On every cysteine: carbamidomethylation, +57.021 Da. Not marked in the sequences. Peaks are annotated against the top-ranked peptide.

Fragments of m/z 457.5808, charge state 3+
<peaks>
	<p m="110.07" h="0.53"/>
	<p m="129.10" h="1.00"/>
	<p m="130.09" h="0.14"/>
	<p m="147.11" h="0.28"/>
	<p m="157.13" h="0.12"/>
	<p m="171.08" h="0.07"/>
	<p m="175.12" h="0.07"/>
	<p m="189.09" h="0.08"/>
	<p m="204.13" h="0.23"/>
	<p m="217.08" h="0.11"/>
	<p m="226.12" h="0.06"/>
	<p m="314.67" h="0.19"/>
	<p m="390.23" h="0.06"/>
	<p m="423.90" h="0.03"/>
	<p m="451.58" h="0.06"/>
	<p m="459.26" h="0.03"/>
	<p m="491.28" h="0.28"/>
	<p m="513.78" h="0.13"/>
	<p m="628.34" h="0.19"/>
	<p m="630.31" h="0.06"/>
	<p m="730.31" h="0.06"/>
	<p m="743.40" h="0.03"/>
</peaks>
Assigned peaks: 129.10 -> y1-H2O+ | 110.07 -> imm. H | 491.28 -> y5+ | 147.11 -> y1+ | 204.13 -> y2+ | 628.34 -> y6+ | 314.67 -> y6++ | 130.09 -> y1-NH3+ | 513.78 -> y10++ | 217.08 -> b2+ | 189.09 -> a2+ | 451.58 -> prec-H2O+++ | 390.23 -> y4+ | 630.31 -> b6+ | 423.90 -> y12+++ | 743.40 -> b7+
Sequence: TDKN[Deamidated]GIIHTSVGK
Confidence in the match: highly likely, 95%
Other candidates: none in contention
Mods: deamidation on N4 | Calculated mass: 1369.7201 Da | Precursor error: +0.3 ppm | Cleavages seen: 9 of 12 | Residues the ladder does not order: N4-I6, S10-V11

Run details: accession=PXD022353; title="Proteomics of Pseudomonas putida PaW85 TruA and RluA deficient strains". Sample from Pseudomonas putida KT2440. Conditions of this sample: strain: PaW85 (KT2440 isogenic); material: whole cells; genotype: wild type; medium: M9 glucose + casamino acids; time: mid-log phase. Proteins were digested with trypsin. Mass spectrometer: LTQ Orbitrap XL.